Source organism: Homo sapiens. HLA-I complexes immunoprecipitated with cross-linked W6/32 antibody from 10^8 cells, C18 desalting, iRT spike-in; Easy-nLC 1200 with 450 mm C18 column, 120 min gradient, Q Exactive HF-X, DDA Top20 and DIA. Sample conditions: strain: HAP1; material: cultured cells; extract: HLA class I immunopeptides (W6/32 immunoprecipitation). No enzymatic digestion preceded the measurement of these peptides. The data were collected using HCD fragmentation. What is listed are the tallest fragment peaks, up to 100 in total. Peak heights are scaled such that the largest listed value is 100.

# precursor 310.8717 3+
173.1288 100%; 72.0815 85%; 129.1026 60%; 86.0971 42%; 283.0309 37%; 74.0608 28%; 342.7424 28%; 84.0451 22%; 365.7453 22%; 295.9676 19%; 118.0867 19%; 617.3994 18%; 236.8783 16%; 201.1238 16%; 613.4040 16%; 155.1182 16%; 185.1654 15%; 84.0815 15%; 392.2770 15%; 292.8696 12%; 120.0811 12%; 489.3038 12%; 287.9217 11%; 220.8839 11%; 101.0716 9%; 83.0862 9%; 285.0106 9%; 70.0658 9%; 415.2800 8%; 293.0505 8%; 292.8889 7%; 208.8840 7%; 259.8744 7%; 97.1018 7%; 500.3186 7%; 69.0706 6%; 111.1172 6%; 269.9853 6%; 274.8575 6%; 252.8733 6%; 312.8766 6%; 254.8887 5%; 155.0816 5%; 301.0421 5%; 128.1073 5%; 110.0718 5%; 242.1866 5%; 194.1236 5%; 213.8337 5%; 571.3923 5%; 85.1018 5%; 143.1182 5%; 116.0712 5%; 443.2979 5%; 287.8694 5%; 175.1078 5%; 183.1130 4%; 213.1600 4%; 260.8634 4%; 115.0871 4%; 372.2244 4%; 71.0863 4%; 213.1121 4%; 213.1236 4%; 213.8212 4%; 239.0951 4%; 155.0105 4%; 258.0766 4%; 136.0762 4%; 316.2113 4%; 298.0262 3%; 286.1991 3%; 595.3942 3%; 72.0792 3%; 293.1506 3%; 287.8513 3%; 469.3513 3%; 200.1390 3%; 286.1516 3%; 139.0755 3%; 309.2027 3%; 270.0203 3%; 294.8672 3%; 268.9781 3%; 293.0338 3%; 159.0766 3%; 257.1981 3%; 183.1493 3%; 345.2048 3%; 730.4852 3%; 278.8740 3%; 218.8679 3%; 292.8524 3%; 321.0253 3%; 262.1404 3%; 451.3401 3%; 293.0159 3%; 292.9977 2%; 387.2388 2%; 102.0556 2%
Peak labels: 118.09 = y1 +V; 175.11 = y2 +G; 262.14 = y3 +S; 489.30 = y5 +KV; 617.40 = y6 +K; 309.20 = y6(2+); 730.49 = y7 +L; 365.75 = y7(2+); 415.28 = y8(2+) +V; 201.12 = b2 +TV; 183.11 = b2-18; 74.06 = a1; 173.13 = a2; 372.22 = internal KVSG; 443.30 = internal KKVS; 469.35 = internal VLKK; 72.08 = imm(V); 84.08 = imm(K-17); 86.10 = imm(L/I)
First choice: TVLKKVSGV - high
PTMs: none | Elemental formula: C42H79N11O12 | Calculated monoisotopic mass: 929.5910 Da | Bond coverage: 7 of 8 | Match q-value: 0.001 | Taxon: Homo sapiens | Observed mass: 929.593 Da | Stretches of unproven order: K5-V6